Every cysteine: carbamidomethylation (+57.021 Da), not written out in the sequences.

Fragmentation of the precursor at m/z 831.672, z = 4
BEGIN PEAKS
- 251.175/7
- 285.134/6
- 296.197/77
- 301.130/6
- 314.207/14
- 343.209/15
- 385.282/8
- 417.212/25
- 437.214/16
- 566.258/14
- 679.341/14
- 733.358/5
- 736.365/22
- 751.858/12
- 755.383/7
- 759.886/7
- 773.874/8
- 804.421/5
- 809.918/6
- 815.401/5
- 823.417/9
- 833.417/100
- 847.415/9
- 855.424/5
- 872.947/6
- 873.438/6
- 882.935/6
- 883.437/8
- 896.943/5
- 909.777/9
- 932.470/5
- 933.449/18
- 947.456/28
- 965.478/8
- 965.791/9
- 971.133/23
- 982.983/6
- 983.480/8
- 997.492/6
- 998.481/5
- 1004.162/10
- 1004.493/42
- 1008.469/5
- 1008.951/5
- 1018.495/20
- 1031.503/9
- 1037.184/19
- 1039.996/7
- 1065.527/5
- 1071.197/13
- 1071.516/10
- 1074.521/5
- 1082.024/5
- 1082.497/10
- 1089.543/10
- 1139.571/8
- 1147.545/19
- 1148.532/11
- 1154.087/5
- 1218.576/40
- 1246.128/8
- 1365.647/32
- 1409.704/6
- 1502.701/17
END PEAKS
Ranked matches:
1) LTVVNAADRPVQIGSHYHFAEANPGLEFDR | almost certain, 99%
Modified residues: none; Formula: C148H223N43O45; Calculated monoisotopic mass: 3322.6483 Da; Order not fixed by the main ion series: L1-T2, N5-D8, R9-Y17, F28-R30
Annotated peaks:
BEGIN PEAKS
- 251.175/7 (n/a)
- 285.134/6 (internal-HF)
- 296.197/77 (b3-H2O)
- 301.130/6 (internal-HY)
- 314.207/14 (b3)
- 343.209/15 (n/a)
- 385.282/8 (n/a)
- 417.212/25 (y7^2)
- 437.214/16 (y3)
- 566.258/14 (y4)
- 679.341/14 (y5)
- 733.358/5 (n/a)
- 736.365/22 (y6)
- 751.858/12 (y13^2)
- 755.383/7 (n/a)
- 759.886/7 (n/a)
- 773.874/8 (n/a)
- 804.421/5 (n/a)
- 809.918/6 (n/a)
- 815.401/5 (y7-H2O)
- 823.417/9 (n/a)
- 833.417/100 (y7)
- 847.415/9 (y22^3)
- 855.424/5 (n/a)
- 872.947/6 (n/a)
- 873.438/6 (n/a)
- 882.935/6 (n/a)
- 883.437/8 (n/a)
- 896.943/5 (n/a)
- 909.777/9 (n/a)
- 932.470/5 (n/a)
- 933.449/18 (n/a)
- 947.456/28 (y8)
- 965.478/8 (n/a)
- 965.791/9 (n/a)
- 971.133/23 (y26^3)
- 982.983/6 (n/a)
- 983.480/8 (n/a)
- 997.492/6 (n/a)
- 998.481/5 (n/a)
- 1004.162/10 (y27^3)
- 1004.493/42 (n/a)
- 1008.469/5 (n/a)
- 1008.951/5 (n/a)
- 1018.495/20 (y9)
- 1031.503/9 (n/a)
- 1037.184/19 (y28^3)
- 1039.996/7 (n/a)
- 1065.527/5 (n/a)
- 1071.197/13 (n/a)
- 1071.516/10 (n/a)
- 1074.521/5 (n/a)
- 1082.024/5 (n/a)
- 1082.497/10 (n/a)
- 1089.543/10 (n/a)
- 1139.571/8 (n/a)
- 1147.545/19 (y10)
- 1148.532/11 (n/a)
- 1154.087/5 (n/a)
- 1218.576/40 (y11)
- 1246.128/8 (b23^2)
- 1365.647/32 (y12)
- 1409.704/6 (n/a)
- 1502.701/17 (y13)
END PEAKS

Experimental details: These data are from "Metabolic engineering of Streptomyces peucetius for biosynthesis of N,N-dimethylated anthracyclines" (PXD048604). The sample was sourced from Streptomyces peucetius subsp. caesius. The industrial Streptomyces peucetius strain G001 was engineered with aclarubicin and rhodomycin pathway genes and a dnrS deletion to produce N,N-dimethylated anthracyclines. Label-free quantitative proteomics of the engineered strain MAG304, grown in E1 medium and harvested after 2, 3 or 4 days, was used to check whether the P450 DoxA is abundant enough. The protease used was trypsin. The instrument in this experiment was Q Exactive HF; ions were fragmented by HCD.